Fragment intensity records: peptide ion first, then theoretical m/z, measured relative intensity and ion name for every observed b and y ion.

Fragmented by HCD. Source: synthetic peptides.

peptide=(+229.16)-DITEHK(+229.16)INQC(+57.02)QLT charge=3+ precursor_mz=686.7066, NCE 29
591.848/999 [b_6++]
648.390/490 [b_7++]
705.411/396 [b_8++]
769.441/321 [b_9++]
413.219/302 [b_5++]
913.485/245 [b_11++]
233.150/189 [y_2+]
849.456/189 [b_10++]
345.197/170 [b_1+]
120.066/151 [y_1+]
688.371/132 [b_4+]
458.281/75 [b_2+]
361.208/57 [y_3+]
521.239/57 [y_4+]
559.329/57 [b_3+]
825.430/19 [b_5+]

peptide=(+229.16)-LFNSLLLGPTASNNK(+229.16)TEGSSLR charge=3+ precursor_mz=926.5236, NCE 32
874.460/999 [y_15++]
917.566/789 [b_6+]
804.482/629 [b_5+]
1030.650/589 [b_7+]
343.254/509 [b_1+]
845.950/509 [y_14++]
931.003/509 [y_16++]
1218.158/440 [y_21++]
519.289/420 [y_5+]
1087.671/420 [b_8+]
987.544/400 [y_17++]
175.119/340 [y_1+]
691.398/320 [b_4+]
1130.141/250 [b_17++]
1302.226/250 [b_21++]
490.323/240 [b_2+]
1144.624/240 [y_20++]
604.366/200 [b_3+]
1044.087/170 [y_18++]
711.381/140 [y_11++]
1421.755/130 [y_11+]
1747.914/130 [y_15+]
749.379/110 [y_7+]
667.865/100 [y_10++]
746.899/100 [y_12++]
1015.096/100 [b_15++]
1690.892/90 [y_14+]
610.843/80 [y_9++]
1065.620/70 [b_16++]
553.822/60 [y_8++]
648.331/60 [y_6+]
1245.684/60 [b_20++]
1334.723/60 [y_10+]
1492.792/50 [y_12+]
288.203/40 [y_2+]
1106.637/40 [y_8+]
1202.168/40 [b_19++]
1220.680/40 [y_9+]
1285.772/40 [b_10+]
1860.998/40 [y_16+]
375.235/30 [y_3+]
462.267/30 [y_4+]
1158.652/30 [b_18++]
797.423/20 [y_13++]
1356.809/20 [b_11+]

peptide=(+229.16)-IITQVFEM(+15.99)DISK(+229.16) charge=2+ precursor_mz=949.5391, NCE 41
343.254/999 [b_1+]
456.338/500 [b_2+]
685.445/480 [b_4+]
463.308/390 [y_2+]
576.392/390 [y_3+]
376.276/330 [y_1+]
557.386/330 [b_3+]
784.513/270 [b_5+]
691.419/120 [y_4+]
931.581/110 [b_6+]
1060.624/70 [b_7+]

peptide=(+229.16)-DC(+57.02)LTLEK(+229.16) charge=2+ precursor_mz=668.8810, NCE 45
505.228/999 [b_2+]
345.197/989 [b_1+]
376.276/669 [y_1+]
618.312/519 [b_3+]
505.318/350 [y_2+]
618.402/230 [y_3+]
832.444/190 [b_5+]
961.486/160 [b_6+]
719.450/110 [y_4+]
992.565/90 [y_6+]

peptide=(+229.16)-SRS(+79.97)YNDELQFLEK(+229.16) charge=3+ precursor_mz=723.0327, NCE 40
376.276/999 [y_1+]
505.318/789 [y_2+]
618.402/559 [y_3+]
516.721/539 [b_6++]
765.471/460 [y_4+]
581.242/330 [b_7++]
459.208/230 [b_5++]
237.155/130 [b_2++]
320.654/110 [b_3++]
701.814/110 [b_9++]
893.529/110 [y_5+]
637.784/90 [b_8++]
317.202/60 [b_1+]
1006.613/50 [y_6+]
1135.656/30 [y_7+]

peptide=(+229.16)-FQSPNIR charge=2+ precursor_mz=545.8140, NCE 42
175.119/999 [y_1+]
592.329/500 [b_3+]
505.297/410 [b_2+]
377.239/330 [b_1+]
803.425/300 [b_5+]
499.299/180 [y_4+]
288.203/130 [y_2+]
586.331/120 [y_5+]
714.389/120 [y_6+]
402.246/10 [y_3+]
689.382/10 [b_4+]

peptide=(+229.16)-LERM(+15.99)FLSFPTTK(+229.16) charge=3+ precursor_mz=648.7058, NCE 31
675.424/999 [y_4+]
338.216/759 [y_4++]
635.347/450 [b_8++]
578.371/280 [y_3+]
477.323/250 [y_2+]
561.813/210 [b_7++]
376.276/170 [y_1+]
411.750/120 [y_5++]
518.297/120 [b_6++]
314.703/100 [b_3++]
472.297/100 [b_2+]
822.492/80 [y_5+]
909.524/80 [y_6+]
388.220/40 [b_4++]
461.755/40 [b_5++]
683.873/40 [b_9++]
1269.686/30 [b_8+]
734.397/20 [b_10++]
736.910/20 [y_10++]
801.432/20 [y_11++]
1122.618/20 [b_7+]

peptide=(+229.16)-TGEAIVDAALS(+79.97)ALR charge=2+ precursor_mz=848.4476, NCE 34
915.498/999 [b_7+]
175.119/679 [y_1+]
517.282/539 [b_3+]
588.319/519 [b_4+]
800.472/519 [b_6+]
701.403/509 [b_5+]
331.218/350 [b_1+]
359.240/290 [y_3+]
1057.573/280 [b_9+]
986.536/230 [b_8+]
288.203/110 [y_2+]
388.239/100 [b_2+]
1170.657/60 [b_10+]

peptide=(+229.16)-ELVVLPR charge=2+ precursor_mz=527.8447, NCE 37
670.434/999 [b_4+]
571.365/769 [b_3+]
783.518/529 [b_5+]
696.477/380 [y_6+]
472.297/320 [b_2+]
175.119/300 [y_1+]
359.213/300 [b_1+]
272.172/240 [y_2+]
583.393/140 [y_5+]
484.324/120 [y_4+]
385.256/70 [y_3+]

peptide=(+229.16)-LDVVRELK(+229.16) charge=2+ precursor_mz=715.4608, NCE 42
376.276/999 [y_1+]
458.281/949 [b_2+]
343.254/500 [b_1+]
489.360/480 [y_2+]
486.824/460 [y_6++]
557.350/320 [b_3+]
618.402/190 [y_3+]
656.418/190 [b_4+]
972.640/150 [y_6+]
941.562/80 [b_6+]
812.519/70 [b_5+]
1087.667/60 [y_7+]
544.337/50 [y_7++]
1054.646/50 [b_7+]
387.755/40 [y_4++]
437.290/40 [y_5++]
406.763/30 [b_5++]
774.503/30 [y_4+]
873.572/30 [y_5+]
471.285/20 [b_6++]

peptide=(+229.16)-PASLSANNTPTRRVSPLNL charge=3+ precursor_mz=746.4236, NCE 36
685.408/999 [b_5+]
984.531/871 [b_8+]
598.376/845 [b_4+]
870.488/845 [b_7+]
485.292/819 [b_3+]
756.445/743 [b_6+]
246.145/615 [y_2+]
398.260/461 [b_2+]
456.282/384 [y_4+]
798.444/333 [b_13++]
741.413/307 [y_13++]
820.447/307 [y_15++]
132.102/282 [y_1+]
920.505/230 [y_17++]
576.846/205 [y_10++]
684.391/205 [y_12++]
956.024/205 [y_18++]
627.370/179 [y_11++]
720.394/179 [b_12++]
891.495/179 [b_15++]
1085.579/179 [b_9+]
477.796/154 [y_8++]
876.989/154 [y_16++]
642.382/77 [y_6+]

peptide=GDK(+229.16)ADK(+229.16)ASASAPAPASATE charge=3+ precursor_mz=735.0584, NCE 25
814.954/999 [b_13++]
730.909/420 [b_11++]
249.108/250 [y_2+]
575.267/250 [y_6+]
978.034/220 [b_17++]
898.999/190 [b_15++]
743.357/80 [y_8+]
942.515/80 [b_16++]
695.391/70 [b_10++]
148.060/30 [y_1+]
320.145/30 [y_3+]
407.177/30 [y_4+]
651.875/30 [b_9++]
779.435/30 [b_12++]
716.378/10 [b_5+]

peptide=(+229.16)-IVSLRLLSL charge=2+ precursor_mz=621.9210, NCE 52
529.355/999 [b_3+]
343.254/899 [b_1+]
442.323/809 [b_2+]
219.134/240 [y_2+]
642.439/240 [b_4+]
132.102/150 [y_1+]
399.774/140 [b_5++]
601.403/120 [y_5+]
714.487/60 [y_6+]
900.588/40 [y_8+]

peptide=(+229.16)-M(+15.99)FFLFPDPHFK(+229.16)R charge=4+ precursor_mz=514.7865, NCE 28
457.282/999 [y_5++]
563.322/949 [y_7++]
636.856/220 [y_8++]
784.427/210 [b_4+]
375.884/200 [y_7+++]
524.274/180 [b_2+]
671.342/160 [b_3+]
693.398/110 [y_9++]
424.907/70 [y_8+++]
377.206/50 [b_1+]
305.190/30 [y_5+++]
931.495/20 [b_5+]